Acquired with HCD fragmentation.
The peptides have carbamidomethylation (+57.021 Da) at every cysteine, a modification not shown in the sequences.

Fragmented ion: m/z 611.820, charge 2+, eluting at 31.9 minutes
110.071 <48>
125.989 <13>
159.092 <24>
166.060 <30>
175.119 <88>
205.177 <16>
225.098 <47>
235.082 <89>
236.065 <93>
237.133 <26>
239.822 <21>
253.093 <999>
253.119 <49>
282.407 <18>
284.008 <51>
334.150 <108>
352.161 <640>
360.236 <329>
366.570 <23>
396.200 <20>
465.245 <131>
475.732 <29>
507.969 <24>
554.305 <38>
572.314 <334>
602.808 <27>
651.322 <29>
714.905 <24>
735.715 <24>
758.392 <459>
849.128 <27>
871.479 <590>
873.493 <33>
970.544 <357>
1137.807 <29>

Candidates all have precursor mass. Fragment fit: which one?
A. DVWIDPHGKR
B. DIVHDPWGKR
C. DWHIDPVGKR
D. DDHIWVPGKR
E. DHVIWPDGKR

Answer: E
Matched ions (b and y): 3 for A, 5 for B, 4 for C, 4 for D and 11 for E.

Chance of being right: 99%
Peak assignments: 110.071 = immonium H, 159.092 = immonium W, 175.119 = y1, 225.098 = a2, 235.082 = b2-H2O, 237.133 = internal-HV, 253.093 = b2, 334.150 = b3-H2O, 352.161 = b3, 360.236 = y3, 465.245 = b4, 554.305 = y9^2+, 572.314 = y5, 602.808 = p-H2O^2+, 651.322 = b5, 758.392 = y6, 871.479 = y7, 970.544 = y8